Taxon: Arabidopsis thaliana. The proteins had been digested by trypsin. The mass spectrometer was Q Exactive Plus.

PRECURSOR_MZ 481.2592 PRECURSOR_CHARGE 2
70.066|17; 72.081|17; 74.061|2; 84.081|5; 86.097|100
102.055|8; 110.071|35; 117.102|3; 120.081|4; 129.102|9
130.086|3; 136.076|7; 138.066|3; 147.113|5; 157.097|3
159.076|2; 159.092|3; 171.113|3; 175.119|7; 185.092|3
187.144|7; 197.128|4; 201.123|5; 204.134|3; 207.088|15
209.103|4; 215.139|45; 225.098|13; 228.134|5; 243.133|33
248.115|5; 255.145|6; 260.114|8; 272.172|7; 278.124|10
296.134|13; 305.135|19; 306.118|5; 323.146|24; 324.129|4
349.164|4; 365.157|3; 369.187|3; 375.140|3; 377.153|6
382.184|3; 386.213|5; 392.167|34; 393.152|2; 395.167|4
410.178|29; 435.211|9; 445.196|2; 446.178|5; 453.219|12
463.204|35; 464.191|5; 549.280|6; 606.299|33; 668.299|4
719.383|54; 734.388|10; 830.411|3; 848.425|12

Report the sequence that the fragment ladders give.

The precursor sits at m/z 481.2592 with charge 2+, so the neutral mass is 960.504 Da.

Stepping through the y ions from the C-terminus, beginning from water plus a proton (19.018):
y1 175.119: +156.101 = R
y2 272.172: +97.053 = P
y3 386.213: +114.041 = N
y4 549.280: +163.067 = Y
y5 606.299: +57.019 = G
y6 719.383: +113.084 = L/I
y7 848.425: +129.042 = E
Taking the last y ion from MH+ leaves 113.09 = L/I

Assigned peptide LELGYNPR, theoretical mass 960.503 Da. The steps do not tell L from I, so the letters chosen there are not shown by the ladders.

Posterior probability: 99%
Fragment ions: y1 175.119, y2 272.172, y3 386.213, y4 549.280, y5 606.299, y6 719.383, y7 848.425, b2 243.133, y2-NH3 255.145, y3-NH3 369.187, y7-H2O 830.411, a2 215.139, internal LG 171.113, imm P 70.066, imm L/I 86.097, imm E 102.055, imm Y 136.076